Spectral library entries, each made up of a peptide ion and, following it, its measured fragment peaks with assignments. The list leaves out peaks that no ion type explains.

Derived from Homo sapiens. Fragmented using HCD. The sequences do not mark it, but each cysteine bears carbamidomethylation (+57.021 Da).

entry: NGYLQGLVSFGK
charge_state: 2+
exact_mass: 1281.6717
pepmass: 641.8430
129.102  61 y1-H2O
136.076  821 Imm-Y
144.077  49 a2
172.072  200 b2
186.124  36 y2-H2O
204.134  242 y2
242.150  31 internal LQ
317.125  183 b3-H2O
318.108  141 b3-NH3
335.135  999 b3
351.203  146 y3
438.235  544 y4
537.305  196 y5
707.408  635 y7
817.456  69 y8-H2O
818.445  355 y8-NH3
835.465  138 y8
948.554  414 y9
Certainty: 99%